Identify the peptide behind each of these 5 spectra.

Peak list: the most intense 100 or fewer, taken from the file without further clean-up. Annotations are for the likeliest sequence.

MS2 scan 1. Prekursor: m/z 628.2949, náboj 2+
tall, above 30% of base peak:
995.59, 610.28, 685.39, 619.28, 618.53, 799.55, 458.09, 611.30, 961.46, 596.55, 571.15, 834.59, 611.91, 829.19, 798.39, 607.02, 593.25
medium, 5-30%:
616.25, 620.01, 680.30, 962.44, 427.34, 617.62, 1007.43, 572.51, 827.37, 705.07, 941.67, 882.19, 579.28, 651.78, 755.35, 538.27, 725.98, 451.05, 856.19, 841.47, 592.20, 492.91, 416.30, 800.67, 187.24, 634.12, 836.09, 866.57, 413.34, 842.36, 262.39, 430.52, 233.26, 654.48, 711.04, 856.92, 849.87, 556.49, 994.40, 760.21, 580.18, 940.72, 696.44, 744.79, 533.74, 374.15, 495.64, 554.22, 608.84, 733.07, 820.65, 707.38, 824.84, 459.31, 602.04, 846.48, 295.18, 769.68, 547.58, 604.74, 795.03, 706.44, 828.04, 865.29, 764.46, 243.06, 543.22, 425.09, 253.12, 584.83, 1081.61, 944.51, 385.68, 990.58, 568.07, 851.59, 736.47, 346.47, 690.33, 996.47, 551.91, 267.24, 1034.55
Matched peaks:
y4+	538.27
y5+	685.39
y6+	798.39
y7+	961.46
b2+	295.18
b3+	458.09
b4+	571.15
b6+	865.29
b7+	994.40
a2+	267.24
precursor-H2O++	619.28
y7+ iso1	962.44
Candidate: M(ox)FYLFFESR (confidence 99%)
Elemental formula: C61H82N12O15S
Calculated mass: 1254.5743 Da
Precursor error: +0.7 ppm
Intensity explained: 19%
Protein match: Carboxypeptidase (KP509_28G050100, A0A8T2RDB9)
Observed mass: 1254.575 Da

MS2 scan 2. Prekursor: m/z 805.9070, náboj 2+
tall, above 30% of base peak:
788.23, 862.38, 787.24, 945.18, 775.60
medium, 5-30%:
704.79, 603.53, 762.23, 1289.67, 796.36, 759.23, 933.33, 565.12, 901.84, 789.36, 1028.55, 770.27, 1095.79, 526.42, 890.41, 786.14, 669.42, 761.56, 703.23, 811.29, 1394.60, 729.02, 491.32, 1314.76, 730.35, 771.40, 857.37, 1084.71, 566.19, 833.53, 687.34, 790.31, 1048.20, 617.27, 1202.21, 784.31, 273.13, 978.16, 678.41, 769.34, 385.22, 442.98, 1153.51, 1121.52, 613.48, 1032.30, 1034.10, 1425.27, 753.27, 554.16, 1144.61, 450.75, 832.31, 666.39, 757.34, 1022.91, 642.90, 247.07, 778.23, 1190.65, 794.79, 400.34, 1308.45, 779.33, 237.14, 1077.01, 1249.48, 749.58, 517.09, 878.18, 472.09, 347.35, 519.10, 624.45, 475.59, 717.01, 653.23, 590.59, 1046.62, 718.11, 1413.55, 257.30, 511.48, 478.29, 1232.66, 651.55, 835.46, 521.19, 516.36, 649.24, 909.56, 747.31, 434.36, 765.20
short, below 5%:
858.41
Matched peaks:
y5+	565.12
y6+	678.41
y11+	1249.48
b4+	491.32
b6+	703.23
b7+	832.31
b8+	933.33
b9+	1046.62
b12+	1289.67
y7-NH3+	762.23
y8-H2O+	890.41
y11-NH3+	1232.66
b9-H2O+	1028.55
Candidate: DFVEVLETLDGAFR (confidence 90%)
Elemental formula: C73H111N17O24
Calculated mass: 1609.7988 Da
Precursor error: +0.4 ppm
Intensity explained: 15%
Protein match: glutathione transferase (KP509_20G007200, A0A8T2SEV1)
Observed mass: 1609.799 Da

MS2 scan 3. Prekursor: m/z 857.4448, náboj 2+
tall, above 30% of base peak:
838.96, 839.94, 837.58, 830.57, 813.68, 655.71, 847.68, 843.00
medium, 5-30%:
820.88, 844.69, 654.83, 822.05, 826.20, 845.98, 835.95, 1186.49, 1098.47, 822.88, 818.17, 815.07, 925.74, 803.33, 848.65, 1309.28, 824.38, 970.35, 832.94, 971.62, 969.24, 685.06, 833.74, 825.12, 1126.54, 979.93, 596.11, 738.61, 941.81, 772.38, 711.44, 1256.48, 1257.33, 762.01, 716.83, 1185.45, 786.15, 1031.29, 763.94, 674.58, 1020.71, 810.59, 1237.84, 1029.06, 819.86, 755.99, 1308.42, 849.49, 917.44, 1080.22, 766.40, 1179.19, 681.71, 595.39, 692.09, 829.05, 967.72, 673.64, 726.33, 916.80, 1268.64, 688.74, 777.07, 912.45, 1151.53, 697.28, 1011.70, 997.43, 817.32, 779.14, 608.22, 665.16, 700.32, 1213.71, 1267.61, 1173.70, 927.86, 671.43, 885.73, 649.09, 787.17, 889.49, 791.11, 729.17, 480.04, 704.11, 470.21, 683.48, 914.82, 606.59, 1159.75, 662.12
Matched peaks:
y6+	700.32
y7+	813.68
y8+	912.45
y10+	1098.47
y11+	1185.45
y12+	1256.48
b12+	1151.53
y6-NH3+	683.48
y12+ iso1	1257.33
Candidate: GISEAASEGVLHTAMIK (confidence 90%)
Elemental formula: C73H124N20O25S
Calculated mass: 1712.8767 Da
Precursor error: -1.0 ppm
Intensity explained: 8%
Protein match: Peptidase A1 domain-containing protein (KP509_13G071400, A0A8T2TIP8)
Observed mass: 1712.875 Da

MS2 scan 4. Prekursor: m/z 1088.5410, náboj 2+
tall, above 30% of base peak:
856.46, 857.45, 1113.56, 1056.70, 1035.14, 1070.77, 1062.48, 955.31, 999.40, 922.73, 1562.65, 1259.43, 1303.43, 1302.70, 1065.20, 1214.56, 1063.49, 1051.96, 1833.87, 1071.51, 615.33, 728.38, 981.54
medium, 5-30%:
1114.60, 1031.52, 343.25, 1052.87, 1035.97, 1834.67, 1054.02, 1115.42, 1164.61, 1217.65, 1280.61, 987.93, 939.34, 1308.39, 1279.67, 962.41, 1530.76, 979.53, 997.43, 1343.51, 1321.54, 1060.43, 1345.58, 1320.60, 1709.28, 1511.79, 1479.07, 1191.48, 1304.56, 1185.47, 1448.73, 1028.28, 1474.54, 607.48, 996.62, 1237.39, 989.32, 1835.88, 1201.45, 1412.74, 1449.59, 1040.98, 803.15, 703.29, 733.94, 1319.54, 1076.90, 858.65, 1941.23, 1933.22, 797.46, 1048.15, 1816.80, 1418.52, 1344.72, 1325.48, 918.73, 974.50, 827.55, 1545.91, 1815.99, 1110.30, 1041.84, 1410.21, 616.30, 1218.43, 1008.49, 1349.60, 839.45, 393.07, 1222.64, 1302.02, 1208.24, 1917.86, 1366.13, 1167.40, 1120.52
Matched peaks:
y3+	343.25
y6+	615.33
y7+	728.38
y8+	856.46
y10+	1056.70
y11+	1113.56
y12+	1214.56
y15+	1545.91
y19++	996.62
b9+	962.41
b11+	1120.52
b13+	1320.60
b14+	1448.73
b18+	1833.87
y8-NH3+	839.45
y6+ iso1	616.30
y11+ iso1	1114.60
b14+ iso1	1449.59
Candidate: AIMISDAMETGTVQINSAPAR (confidence 99%)
Elemental formula: C90H154N26O32S2
Calculated mass: 2175.0664 Da
Precursor error: +0.5 ppm
Intensity explained: 23%
Protein match: NADP-dependent glyceraldehyde-3-phosphate dehydrogenase (KP509_07G028200, A0A8T2UGD2)
Observed mass: 2175.067 Da

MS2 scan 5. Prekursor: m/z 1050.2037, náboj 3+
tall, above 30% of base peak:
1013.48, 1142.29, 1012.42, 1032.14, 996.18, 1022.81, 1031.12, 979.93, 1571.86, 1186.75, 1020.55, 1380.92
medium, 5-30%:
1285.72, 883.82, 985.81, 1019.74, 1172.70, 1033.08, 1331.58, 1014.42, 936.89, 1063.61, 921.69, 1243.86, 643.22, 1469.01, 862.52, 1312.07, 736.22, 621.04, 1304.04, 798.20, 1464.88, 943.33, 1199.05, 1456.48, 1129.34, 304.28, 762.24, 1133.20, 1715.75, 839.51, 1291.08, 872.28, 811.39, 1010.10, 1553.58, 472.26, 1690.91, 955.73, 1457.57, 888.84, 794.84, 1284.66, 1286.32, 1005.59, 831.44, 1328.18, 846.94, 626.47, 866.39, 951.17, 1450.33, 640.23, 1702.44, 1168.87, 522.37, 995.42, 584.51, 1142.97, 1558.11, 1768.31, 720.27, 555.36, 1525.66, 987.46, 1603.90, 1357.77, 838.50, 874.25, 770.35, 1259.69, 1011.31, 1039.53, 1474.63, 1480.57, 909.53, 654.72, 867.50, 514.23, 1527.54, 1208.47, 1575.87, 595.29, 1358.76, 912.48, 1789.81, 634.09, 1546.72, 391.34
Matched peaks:
y8+	943.33
y8++	472.26
y11+	1284.66
y21++	1142.29
y22++	1199.05
y24++	1312.07
y27++	1469.01
y27+++	979.93
b6+	640.23
b8+	866.39
b15++	811.39
b16++	846.94
y21-H2O++	1133.20
b7-NH3+	736.22
b15-H2O+	1603.90
Candidate: DPSPENLIGEEEVLVATAPFPHLSNLGFR (confidence 90%)
Elemental formula: C142H218N36O45
Calculated mass: 3147.5877 Da
Precursor error: +0.5 ppm
Intensity explained: 17%
Protein match: SMP-30/Gluconolactonase/LRE-like region domain-containing protein (KP509_08G052000, A0A8T2UAG0)
Observed mass: 3147.589 Da

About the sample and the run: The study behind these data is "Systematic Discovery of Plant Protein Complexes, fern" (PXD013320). The sample was sourced from Ceratopteris richardii. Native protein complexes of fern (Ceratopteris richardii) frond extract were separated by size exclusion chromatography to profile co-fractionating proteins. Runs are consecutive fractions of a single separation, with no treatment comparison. The proteins were cleaved with trypsin. Instrument = Orbitrap Fusion. Fragment masses are of low resolution, good to about 0.5 m/z.